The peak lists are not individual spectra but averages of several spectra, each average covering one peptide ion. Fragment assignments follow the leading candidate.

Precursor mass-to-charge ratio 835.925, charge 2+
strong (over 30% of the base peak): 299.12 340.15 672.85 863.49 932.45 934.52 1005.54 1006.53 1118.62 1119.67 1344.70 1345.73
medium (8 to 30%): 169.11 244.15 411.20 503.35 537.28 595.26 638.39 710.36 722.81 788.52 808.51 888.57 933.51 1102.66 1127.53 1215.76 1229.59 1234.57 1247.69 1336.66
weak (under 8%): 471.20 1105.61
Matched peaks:
537.28 y4
863.49 y7 +LNV
934.52 y8 +A
1005.54 y9 +A
503.35 y9^2
1118.62 y10 +L
1247.69 y11 +E
1344.70 y12 +P
672.85 y12^2
808.51 b7
1229.59 y11-H2O
299.12 a2
638.39 a5
1006.53 y9 iso1
1119.67 y10 iso1
1345.73 y12 iso1
Hits:
1) YYPELAALNVENFK, confident
Modifications: none
Matched intensity: 72%
Bond coverage: 7 of 13
From protein: Outer membrane protein TolC (tolC, P02930)
Position in protein: 211-224
Residues the ladder does not order: L8-V10, E11-K14

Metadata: Source organism: Escherichia coli. Fragmentation method: HCD. Fragment m/z values are accurate only to about 0.5.